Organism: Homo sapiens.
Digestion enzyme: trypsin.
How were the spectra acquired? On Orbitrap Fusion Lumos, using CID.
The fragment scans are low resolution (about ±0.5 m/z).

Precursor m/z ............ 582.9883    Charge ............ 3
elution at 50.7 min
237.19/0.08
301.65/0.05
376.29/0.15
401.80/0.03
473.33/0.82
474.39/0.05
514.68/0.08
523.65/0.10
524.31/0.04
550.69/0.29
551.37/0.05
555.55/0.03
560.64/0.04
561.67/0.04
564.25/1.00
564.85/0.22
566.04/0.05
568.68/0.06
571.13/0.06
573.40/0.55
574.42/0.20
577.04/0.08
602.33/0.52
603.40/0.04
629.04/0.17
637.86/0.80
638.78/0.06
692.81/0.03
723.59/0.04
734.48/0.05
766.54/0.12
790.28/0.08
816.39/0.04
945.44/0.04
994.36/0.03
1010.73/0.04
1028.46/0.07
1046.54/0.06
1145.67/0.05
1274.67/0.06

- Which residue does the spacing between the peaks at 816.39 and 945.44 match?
  Observed 129.05, residue mass 129.04, matched to glutamate (E).

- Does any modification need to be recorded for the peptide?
  Yes, it bears a TMT 6/10/11-plex tag on the N-terminus and a TMT 6/10/11-plex tag on K11.

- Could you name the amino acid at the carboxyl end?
  Lysine (K)

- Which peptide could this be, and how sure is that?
  [+229.1629]-IQESEETVEPK[+229.1629] - 99%

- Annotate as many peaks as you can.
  {"237.19": "y2 2+", "301.65": "y3 2+", "376.29": "y1", "401.80": "y5 2+", "473.33": "y2", "474.39": "y2 iso1", "514.68": "b7-H2O 2+", "523.65": "b7 2+", "564.25": "b8-H2O 2+", "573.40": "b8 2+", "577.04": "parent-H2O 3+", "602.33": "y3", "603.40": "y3 iso1", "629.04": "b9-H2O 2+", "637.86": "b9 2+", "816.39": "b5", "945.44": "b6", "1028.46": "b7-H2O", "1046.54": "b7", "1145.67": "b8", "1274.67": "b9"}

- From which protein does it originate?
  Histone acetyltransferase KAT6A (KAT6A, Q92794), residues 1204 to 1214.

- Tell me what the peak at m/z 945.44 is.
  m/z 945.44 represents b6, namely the first 6 residues (IQESEE), charge 1+.

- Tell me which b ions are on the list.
  b5, b6, b7, b8 and b9.